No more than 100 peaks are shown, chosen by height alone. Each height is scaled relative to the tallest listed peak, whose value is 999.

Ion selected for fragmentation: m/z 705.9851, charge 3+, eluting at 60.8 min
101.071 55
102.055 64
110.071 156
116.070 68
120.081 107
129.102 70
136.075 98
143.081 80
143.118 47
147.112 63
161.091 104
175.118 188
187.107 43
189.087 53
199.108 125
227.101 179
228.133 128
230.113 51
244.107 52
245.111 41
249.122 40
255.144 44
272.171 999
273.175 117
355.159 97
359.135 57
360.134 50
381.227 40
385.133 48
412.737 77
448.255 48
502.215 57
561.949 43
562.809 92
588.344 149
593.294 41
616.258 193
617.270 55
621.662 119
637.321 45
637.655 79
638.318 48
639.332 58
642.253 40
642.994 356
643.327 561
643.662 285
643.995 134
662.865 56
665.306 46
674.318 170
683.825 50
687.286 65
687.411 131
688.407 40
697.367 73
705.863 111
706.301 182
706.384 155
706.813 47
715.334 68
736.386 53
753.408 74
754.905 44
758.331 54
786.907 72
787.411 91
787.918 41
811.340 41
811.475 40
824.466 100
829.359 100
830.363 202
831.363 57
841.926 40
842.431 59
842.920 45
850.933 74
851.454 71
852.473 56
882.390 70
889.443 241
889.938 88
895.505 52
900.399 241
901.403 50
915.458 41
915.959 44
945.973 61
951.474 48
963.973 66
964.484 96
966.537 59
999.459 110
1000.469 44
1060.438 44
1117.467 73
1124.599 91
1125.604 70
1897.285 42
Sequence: EFMAHAAAAVGTEDVNDDPR (very high)
Modifications: none | Molecular formula: C88H134N26O33S | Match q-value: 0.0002 | Neutral mass: 2114.933 Da | Order not shown by the fragments: E1-H5, T12-E13, V15-N16
Annotation: 102.055 is a1; 110.071 is immonium H; 120.081 is immonium F; 175.118 is y1; 228.133 is internal AVG; 249.122 is a2; 255.144 is y2-NH3; 272.171 is y2; 273.175 is y2+i; 502.215 is y4; 616.258 is b5; 687.286 is b6; 715.334 is y6; 758.331 is b7; 811.340 is b8-H2O; 829.359 is b8; 830.363 is y7; 831.363 is y7+i; 882.390 is b9-H2O; 900.399 is b9; 901.403 is b9+i; 999.459 is b10; 1000.469 is b10+i; 1060.438 is y9; 1117.467 is y10

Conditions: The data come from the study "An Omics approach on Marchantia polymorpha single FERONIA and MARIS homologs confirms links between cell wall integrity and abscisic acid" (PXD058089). Organism(s): Marchantia polymorpha. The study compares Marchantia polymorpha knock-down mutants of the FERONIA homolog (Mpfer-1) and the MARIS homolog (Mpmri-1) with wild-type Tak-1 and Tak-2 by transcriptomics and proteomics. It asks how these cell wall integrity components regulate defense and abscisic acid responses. Recorded for this sample: run type: fraction series; material: thallus with rhizoids; pooled conditions: Tak-1, Tak-2, Mpfer-1, Mpmri-1; extract: strong cation exchange fractionation; fraction: SCX fraction 7. Enzymatic digestion was performed using trypsin. Fragment spectra were generated by HCD and measured on Q Exactive Plus.